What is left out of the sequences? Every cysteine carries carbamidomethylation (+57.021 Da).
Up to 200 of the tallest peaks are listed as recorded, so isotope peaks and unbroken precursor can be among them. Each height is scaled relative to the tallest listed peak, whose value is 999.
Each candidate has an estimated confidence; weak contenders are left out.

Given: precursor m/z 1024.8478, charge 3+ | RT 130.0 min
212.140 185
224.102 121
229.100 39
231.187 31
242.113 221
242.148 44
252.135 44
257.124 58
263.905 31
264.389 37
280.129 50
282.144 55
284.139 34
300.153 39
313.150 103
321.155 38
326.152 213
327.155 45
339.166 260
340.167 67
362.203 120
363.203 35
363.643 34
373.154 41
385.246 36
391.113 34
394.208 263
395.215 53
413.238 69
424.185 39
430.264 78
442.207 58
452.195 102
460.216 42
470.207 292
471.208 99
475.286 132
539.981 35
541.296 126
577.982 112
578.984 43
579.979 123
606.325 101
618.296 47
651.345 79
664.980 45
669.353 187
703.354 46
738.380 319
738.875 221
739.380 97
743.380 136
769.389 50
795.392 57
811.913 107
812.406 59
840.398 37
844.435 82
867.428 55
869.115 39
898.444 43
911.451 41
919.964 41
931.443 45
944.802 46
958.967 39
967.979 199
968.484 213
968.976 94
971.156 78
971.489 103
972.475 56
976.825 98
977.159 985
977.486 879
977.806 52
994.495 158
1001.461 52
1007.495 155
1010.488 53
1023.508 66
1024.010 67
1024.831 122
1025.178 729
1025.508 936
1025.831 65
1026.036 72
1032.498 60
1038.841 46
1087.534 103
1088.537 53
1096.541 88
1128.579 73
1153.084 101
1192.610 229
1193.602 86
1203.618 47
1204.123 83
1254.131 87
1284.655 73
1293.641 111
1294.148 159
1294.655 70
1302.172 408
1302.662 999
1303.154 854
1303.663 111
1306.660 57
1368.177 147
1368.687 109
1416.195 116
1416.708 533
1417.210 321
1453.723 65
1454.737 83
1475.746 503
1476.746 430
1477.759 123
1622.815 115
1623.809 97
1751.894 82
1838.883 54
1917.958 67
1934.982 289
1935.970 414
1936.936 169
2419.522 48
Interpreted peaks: 362.203: y4, 475.286: y5 +L, 606.325: y6 +M, 743.380: y7 +H, 844.435: y8 +T, 1007.495: y9 +Y, 1192.610: y11 +GK, 1475.746: y13 +PW, 738.380: y13++, 1622.815: y14 +F, 811.913: y14++, 1934.982: y18, 967.979: y18++, 1302.172: y24++, 1416.195: y26++ +PM, 976.825: y27+++ +P, 242.113: b3 +SGP, 339.166: b4 +P, 470.207: b5 +M, 1010.488: b10, 867.428: y16-NH3++, 958.967: y18-H2O++, 1087.534: y20-NH3++, 1293.641: y24-NH3++, 224.102: b3-H2O, 321.155: b4-H2O, 452.195: b5-H2O, 252.135: int(GPP), 282.144: int(PTT-H2O), 300.153: int(PTT), 313.150: int(QPS), 326.152: int(PPM), 413.238: int(PTTL), 460.216: int(PSGAF), 541.296: int(PTTLQ), 669.353: int(PTTLQQ), 327.155: int(PPM) isotope, 340.167: b4 isotope, 363.203: y4 isotope, 471.208: b5 isotope, 738.875: y13++ isotope, 739.380: y13++ 2nd isotope, 968.484: y18++ isotope, 1294.148: y24-NH3++ isotope, 1294.655: y24-NH3++ 2nd isotope, 1476.746: y13 isotope, 1477.759: y13 2nd isotope, 1623.809: y14 isotope, 1935.970: y18 isotope
Top candidate: SGPPMPTTLQQPSGAFPWGKYTHMLGGTK
Conf.: 90%
Modified residues: none | Molecular formula: C139H210N36O39S2 | Error: +7.1 ppm | Bonds covered: 15 of 28 | Measured neutral mass: 3071.522 Da | Residues the ladder does not order: S1-G2, P6-Q10, P12-A15, P17-W18, G19-K20, G26-K29

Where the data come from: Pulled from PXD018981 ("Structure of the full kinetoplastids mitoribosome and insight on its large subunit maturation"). Species listed for the study: Leishmania tarentolae and Trypanosoma cruzi cruzi. The proteins underwent trypsin digestion. The mass spectrometer used for acquisition was Q Exactive.